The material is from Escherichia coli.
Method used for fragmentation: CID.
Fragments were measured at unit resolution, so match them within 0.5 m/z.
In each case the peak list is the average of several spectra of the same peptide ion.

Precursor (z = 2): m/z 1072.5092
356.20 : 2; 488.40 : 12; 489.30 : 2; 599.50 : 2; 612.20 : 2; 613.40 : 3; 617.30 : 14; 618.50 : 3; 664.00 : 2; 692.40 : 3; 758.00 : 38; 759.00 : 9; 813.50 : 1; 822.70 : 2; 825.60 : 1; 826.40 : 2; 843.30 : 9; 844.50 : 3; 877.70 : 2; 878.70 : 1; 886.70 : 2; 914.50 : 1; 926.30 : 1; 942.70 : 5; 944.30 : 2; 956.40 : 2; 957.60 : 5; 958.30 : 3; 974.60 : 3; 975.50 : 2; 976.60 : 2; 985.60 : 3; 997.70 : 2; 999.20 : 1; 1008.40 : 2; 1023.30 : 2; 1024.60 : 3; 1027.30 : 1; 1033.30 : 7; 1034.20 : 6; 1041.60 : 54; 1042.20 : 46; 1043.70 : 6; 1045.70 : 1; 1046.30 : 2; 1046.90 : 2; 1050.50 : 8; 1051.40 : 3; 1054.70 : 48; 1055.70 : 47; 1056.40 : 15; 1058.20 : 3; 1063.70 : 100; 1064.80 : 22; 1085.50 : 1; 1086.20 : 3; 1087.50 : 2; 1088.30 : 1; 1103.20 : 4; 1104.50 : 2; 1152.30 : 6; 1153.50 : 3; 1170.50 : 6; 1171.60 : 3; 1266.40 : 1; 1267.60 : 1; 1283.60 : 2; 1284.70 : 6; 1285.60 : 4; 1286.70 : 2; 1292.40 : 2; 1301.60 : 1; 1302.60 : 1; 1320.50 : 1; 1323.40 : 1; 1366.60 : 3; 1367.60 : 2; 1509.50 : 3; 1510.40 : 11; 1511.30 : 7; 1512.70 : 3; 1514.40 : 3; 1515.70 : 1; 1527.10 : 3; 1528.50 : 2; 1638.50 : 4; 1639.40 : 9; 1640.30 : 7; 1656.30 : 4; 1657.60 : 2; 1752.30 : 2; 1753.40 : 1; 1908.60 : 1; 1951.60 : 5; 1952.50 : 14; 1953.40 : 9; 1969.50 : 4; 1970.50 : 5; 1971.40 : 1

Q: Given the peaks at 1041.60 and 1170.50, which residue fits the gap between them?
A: A gap of 128.90 fits glutamate (E), residue mass 129.04.

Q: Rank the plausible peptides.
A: QMLQEMGREPTPEELAER (prob. 99%)

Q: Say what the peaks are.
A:
| m/z | ion |
|---|---|
| 1063.70 | precursor-18^2 |
| 1041.60 | y9 |
| 758.00 | y13^2 |
| 617.30 | y5 |
| 488.40 | y4 |
| 1510.40 | b13-17 |
| 843.30 | y7 |
| 1511.30 | b13-17 13C |
| 1284.70 | b11-17 |
| 1170.50 | y10 |
| 957.60 | b8-17 |
| 1285.60 | b11-17 13C |
| 692.40 | y12^2 |
| 1366.60 | y12-17 |
| 1171.60 | y10 13C |
| 974.60 | b8 |
| 1024.60 | y9-17 |
| 613.40 | b5-17 |
| 1008.40 | y17^2 |
| 489.30 | y4 13C |
| 975.50 | b8 13C |
| 1367.60 | y12-17 13C |

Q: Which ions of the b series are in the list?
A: b8.

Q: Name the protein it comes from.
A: RNA polymerase sigma factor RpoD (rpoD, P00579), residues 469 to 486.

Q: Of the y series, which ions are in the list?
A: y4, y5, y7, y9, y10, y12, y13 and y17.